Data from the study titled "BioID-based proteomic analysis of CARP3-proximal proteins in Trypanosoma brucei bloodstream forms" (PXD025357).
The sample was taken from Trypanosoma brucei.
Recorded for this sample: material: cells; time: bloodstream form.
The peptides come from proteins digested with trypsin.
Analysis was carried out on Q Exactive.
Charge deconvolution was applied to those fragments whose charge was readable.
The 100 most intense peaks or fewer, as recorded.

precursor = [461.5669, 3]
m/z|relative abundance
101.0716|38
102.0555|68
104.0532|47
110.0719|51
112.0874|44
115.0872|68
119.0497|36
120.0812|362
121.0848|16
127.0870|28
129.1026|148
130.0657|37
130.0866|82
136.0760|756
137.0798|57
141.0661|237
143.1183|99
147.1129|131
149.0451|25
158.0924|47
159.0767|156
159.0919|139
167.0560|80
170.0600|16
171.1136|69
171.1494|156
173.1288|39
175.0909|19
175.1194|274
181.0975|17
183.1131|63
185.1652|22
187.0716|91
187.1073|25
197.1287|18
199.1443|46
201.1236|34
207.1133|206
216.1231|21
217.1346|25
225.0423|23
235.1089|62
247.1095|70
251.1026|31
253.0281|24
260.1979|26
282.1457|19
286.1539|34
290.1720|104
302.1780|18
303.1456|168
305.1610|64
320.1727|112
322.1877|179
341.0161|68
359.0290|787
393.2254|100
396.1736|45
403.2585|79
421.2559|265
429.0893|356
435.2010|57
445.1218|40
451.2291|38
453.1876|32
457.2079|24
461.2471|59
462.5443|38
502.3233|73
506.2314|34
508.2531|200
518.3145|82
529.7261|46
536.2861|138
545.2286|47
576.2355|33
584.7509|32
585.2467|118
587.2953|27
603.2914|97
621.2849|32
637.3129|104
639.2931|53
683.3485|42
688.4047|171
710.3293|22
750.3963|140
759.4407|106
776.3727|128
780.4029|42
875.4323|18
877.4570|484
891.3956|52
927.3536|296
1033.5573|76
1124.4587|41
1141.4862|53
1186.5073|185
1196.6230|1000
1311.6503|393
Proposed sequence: ADYRPPFDVFR, 99%
PTMs: none | Elemental formula: C65H91N17O17 | Calculated monoisotopic mass: 1381.6779 Da | Error: +0.7 ppm | Explained intensity: 43% | Protein: Endonuclease/exonuclease/phosphatase domain-containing protein (Tb04.1H19.840, Q584E4) | Organism: Trypanosoma brucei
Ions assigned:
- 175.1194: y(1)
- 322.1877: y(2)
- 421.2559: y(3)
- 536.2861: y(4)
- 683.3485: y(5)
- 780.4029: y(6)
- 877.4570: y(7)
- 1033.5573: y(8)
- 1196.6230: y(9)
- 1311.6503: y(10)
- 187.0716: b(2)
- 506.2314: b(4)
- 603.2914: b(5)
- 158.0924: y(1)-NH3
- 305.1610: y(2)-NH3
- 159.0767: a(2)
- 320.1727: internal-YR
- 435.2010: internal-DYR
- 457.2079: internal-PPFD
- 112.0874: Imm-R-NH3
- 120.0812: Imm-F
- 136.0760: Imm-Y
- 121.0848: Imm-F 13C
- 137.0798: Imm-Y 13C